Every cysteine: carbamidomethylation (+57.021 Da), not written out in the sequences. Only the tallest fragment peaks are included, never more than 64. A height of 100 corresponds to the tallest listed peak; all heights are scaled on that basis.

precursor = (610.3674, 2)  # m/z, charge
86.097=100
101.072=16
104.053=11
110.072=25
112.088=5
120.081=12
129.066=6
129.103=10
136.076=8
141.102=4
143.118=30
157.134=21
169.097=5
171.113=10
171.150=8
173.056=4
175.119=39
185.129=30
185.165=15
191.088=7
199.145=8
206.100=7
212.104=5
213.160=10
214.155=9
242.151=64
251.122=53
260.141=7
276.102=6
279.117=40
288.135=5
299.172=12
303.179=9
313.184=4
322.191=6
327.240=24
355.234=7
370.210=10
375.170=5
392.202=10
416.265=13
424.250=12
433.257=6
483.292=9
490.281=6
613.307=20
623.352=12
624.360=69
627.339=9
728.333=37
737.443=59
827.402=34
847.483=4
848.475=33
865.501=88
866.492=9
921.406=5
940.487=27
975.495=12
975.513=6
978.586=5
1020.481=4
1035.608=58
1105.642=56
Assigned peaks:
175.119  y1
303.179  y2
416.265  y3
624.360  y5
737.443  y6
865.501  y7
433.257  y7^2
978.586  y8
1035.608  y9
185.129  b2
242.151  b3
355.234  b4
483.292  b5
848.475  y7-NH3
157.134  a2
214.155  a3
327.240  a4
129.066  int(AG)
143.118  int(GI-CO)
171.113  int(GI)
299.172  int(GIQ)
322.191  int(IAH)
370.210  int(AGIQ)
86.097  imm L/I
101.072  imm Q
110.072  imm H
112.088  imm R-NH3
Proposed peptide: IAGIQIAHLQR
Chance of being right: 99%
Competing matches: none found
Modifications: none
Formula: C54H94N18O14
Calculated monoisotopic mass: 1218.7197 Da
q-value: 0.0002
Protein match: Chaperone protein ClpB (clpB, A0ABY3Z426)
Protein positions: 781-791
Species: Streptomyces rimosus

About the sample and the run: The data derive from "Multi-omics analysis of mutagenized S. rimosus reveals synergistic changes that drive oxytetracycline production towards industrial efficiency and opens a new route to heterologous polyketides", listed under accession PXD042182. The specimen is from Streptomyces rimosus subsp. rimosus. The sample: material: cells. The protease used was trypsin. What were the spectra measured on? Q Exactive HF. Processing: isotope clusters collapsed and converted to charge 1; other peaks left as measured.